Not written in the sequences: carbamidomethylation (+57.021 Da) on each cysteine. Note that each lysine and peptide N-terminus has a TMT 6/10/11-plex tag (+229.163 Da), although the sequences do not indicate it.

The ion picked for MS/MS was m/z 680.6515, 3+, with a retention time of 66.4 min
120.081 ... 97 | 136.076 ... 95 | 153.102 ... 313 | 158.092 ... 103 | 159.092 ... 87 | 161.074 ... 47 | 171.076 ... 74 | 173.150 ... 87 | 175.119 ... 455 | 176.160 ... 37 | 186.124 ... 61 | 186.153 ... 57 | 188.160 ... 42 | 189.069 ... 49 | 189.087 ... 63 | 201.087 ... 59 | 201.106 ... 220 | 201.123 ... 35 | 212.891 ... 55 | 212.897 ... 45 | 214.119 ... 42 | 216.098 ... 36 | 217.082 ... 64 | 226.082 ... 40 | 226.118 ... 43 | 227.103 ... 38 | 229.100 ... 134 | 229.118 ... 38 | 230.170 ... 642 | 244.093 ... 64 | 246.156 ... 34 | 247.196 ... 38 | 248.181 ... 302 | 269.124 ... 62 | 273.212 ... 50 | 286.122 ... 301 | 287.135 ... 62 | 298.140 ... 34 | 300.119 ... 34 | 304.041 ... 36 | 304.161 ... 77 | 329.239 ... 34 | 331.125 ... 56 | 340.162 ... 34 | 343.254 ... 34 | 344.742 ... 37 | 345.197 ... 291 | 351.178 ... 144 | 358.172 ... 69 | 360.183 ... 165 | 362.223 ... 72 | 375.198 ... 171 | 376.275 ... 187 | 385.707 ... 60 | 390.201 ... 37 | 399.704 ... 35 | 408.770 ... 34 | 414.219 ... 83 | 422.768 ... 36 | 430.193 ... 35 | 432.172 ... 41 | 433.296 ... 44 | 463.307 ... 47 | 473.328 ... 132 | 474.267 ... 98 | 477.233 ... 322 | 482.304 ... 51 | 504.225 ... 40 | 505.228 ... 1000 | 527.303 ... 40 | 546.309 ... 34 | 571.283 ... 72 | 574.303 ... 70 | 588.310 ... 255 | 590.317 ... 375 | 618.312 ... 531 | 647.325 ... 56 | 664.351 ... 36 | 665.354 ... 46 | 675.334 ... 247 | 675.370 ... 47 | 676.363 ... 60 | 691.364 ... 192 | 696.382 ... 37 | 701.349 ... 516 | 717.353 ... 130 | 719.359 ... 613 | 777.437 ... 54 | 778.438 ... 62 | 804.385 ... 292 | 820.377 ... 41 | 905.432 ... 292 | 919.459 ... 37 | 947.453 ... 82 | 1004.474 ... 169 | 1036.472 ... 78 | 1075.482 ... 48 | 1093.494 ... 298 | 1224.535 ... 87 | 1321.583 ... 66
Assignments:
158.09  y1-NH3+
161.07  int. MG-CO
171.08  int. TS-H2O
175.12  y1+
186.12  int. NV-CO
189.07  int. MG
189.09  int. TS
201.09  int. AE
201.11  int. PM-CO
214.12  int. NV
216.10  int. EN-CO
217.08  int. SE
226.08  int. EN-H2O
229.10  int. PM
230.17  intact tag
244.09  int. EN
286.12  int. PMG
287.14  y2-NH3+
304.16  y2+
331.13  int. SEN
345.20  b1+
358.17  y3-NH3+
375.20  y3+
430.19  int. SENV
432.17  int. TSEN
474.27  y4+
477.23  a2+
505.23  b2+
571.28  y5-NH3+
588.31  y5+
590.32  a3+
618.31  b3+
691.36  a4+
701.35  b4-H2O+
717.35  y6+
719.36  b4+
804.39  y7+
905.43  y8+
919.46  a6+
947.45  b6+
1004.47  b7+
1036.47  y9+
1075.48  y10-H2O+
1093.49  y10+
1224.54  y11+
1321.58  y12+
First choice: DCLTPMGMTSENVAER (confidence 99%)
Theoretical neutral mass: 2038.9325 Da; Intensity explained: 70%; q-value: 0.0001; From protein: 3-ketoacyl-CoA thiolase A, peroxisomal (Acaa1a, Q921H8); Position in protein: 176-191; Taxon: Mus musculus; Observed mass: 2038.933 Da

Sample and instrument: The sample was obtained from Mus musculus. Conditions of this sample: material: liver. Proteolytic enzyme: trypsin. MS instrument: Q Exactive HF.